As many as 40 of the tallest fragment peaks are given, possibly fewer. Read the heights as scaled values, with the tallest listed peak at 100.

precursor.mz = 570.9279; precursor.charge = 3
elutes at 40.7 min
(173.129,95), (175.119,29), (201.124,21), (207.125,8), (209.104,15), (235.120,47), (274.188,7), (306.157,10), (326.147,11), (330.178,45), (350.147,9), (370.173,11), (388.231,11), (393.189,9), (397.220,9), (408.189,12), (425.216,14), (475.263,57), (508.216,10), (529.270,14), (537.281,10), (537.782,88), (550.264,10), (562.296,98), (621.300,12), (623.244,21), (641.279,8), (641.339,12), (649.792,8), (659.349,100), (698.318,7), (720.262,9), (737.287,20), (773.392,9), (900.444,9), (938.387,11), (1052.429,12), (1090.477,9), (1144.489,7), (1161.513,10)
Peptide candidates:
#1 SLDPHASN(deam)DNPSSNVR - fairly confident
Mods: deamidation on N8
Calculated monoisotopic mass: 1709.7605 Da
Error: +0.8 ppm
Matched intensity: 77%
From protein: ABC transporter, substrate-binding protein, family 5 (oppA3, D5RBV3)
Taxon: Fusobacterium nucleatum
Residues whose order the peaks leave open: S1-L2, S7-D9
Peak identities: [(175.119, "y1"), (274.188, "y2"), (388.231, "y3"), (475.263, "y4"), (562.296, "y5"), (659.349, "y6"), (330.178, "y6++"), (773.392, "y7"), (1090.477, "y10"), (1161.513, "y11"), (649.792, "y12++"), (698.318, "y13++"), (201.124, "b2"), (550.264, "b5"), (621.300, "b6"), (938.387, "b9"), (1052.429, "b10"), (641.339, "y6-H2O"), (1144.489, "y11-NH3"), (641.279, "y12-NH3++"), (173.129, "a2"), (207.125, "internal PH-CO"), (209.104, "internal HA"), (235.120, "internal PH"), (306.157, "internal PHA"), (350.147, "internal DPH"), (393.189, "internal PHAS"), (508.216, "internal PHASN(deam)"), (623.244, "internal PHASN(deam)D")]

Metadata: The sample under study is from Fusobacterium nucleatum subsp. nucleatum ATCC 23726. The sample: strain: ATCC 23726; material: cells; genome: NZ_CP028109.1. Digestion was done with trypsin. The measurements used Orbitrap Fusion as the mass spectrometer and HCD for fragmentation.